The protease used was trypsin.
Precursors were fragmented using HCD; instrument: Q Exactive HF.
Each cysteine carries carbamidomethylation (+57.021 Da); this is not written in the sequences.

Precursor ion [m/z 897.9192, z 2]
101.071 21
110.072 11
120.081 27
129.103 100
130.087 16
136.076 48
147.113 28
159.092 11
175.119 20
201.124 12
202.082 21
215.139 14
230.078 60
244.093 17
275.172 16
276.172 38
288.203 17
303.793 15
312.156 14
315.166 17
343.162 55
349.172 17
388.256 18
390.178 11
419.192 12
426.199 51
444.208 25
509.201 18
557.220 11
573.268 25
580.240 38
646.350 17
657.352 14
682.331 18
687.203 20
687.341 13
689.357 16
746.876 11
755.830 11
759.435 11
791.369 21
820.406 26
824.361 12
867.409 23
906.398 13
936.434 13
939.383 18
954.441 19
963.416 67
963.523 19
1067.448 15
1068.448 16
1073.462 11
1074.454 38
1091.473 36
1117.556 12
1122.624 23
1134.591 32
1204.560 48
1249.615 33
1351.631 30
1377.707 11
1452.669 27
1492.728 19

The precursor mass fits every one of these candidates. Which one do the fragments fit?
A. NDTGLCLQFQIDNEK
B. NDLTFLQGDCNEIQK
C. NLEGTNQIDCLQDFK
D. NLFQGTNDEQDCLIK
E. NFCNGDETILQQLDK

B - NDLTFLQGDCNEIQK. Matching the b and y ions to the spectrum gives 3 for A, 13 for B, 1 for C, 1 for D and 2 for E.

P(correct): 0.99
Peak assignments: 101.071: Imm-Q | 120.081: Imm-F | 129.103: y1-H2O+ | 130.087: y1-NH3+ | 147.113: y1+ | 202.082: a2+ | 215.139: int. LT | 230.078: b2+ | 244.093: int. NE | 275.172: y2+ | 315.166: a3+ | 343.162: b3+ | 388.256: y3+ | 426.199: b4-H2O+ | 444.208: b4+ | 573.268: b5-H2O+ | 687.341: b6-NH3+ | 791.369: y6+ | 906.398: y7+ | 963.416: y8+ | 1073.462: y9-H2O+ | 1074.454: y9-NH3+ | 1091.473: y9+ | 1204.560: y10+ | 1351.631: y11+ | 1452.669: y12+